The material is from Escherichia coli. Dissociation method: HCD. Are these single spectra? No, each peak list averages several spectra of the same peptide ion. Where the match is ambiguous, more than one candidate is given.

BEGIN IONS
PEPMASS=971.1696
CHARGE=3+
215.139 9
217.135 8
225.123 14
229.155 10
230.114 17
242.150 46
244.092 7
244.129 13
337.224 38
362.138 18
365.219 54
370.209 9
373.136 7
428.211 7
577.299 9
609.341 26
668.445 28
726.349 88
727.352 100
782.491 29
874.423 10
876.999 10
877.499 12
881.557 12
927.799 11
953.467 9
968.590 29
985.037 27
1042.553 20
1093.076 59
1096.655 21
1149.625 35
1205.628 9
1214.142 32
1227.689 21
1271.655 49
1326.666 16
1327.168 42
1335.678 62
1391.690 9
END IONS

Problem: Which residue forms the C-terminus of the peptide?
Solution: Arginine, R.

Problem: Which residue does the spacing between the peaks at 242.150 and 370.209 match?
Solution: The separation is 128.059, consistent with glutamine (Q) at residue mass 128.059.

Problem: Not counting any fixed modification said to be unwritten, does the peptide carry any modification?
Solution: No, none to report.

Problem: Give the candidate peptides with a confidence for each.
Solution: LQQDEITDSERQQLMQSVNPALVLR
Probability correct: 0.99

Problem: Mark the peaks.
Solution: 1335.678: y23^2 | 1093.076: y19^2 | 1271.655: y22^2 | 242.150: b2 | 1327.168: y23-NH3^2 | 1149.625: y20^2 | 1214.142: y21^2 | 782.491: y7 | 968.590: y9 | 668.445: y6 | 985.037: y17^2 | 1096.655: y10 | 1227.689: y11 | 1042.553: y18^2 | 1326.666: y23-H2O^2 | 225.123: b2-NH3 | 877.499: y15^2 13C | 881.557: y8 | 876.999: y15^2 | 215.139: int IT | 370.209: b3 | 1205.628: y21-NH3^2 | 244.092: int QD | 373.136: int QDE

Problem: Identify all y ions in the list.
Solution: y6, y7, y8, y9, y10, y11, y15, y17, y18, y19, y20, y21, y22 and y23.

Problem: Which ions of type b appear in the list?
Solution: b2 and b3.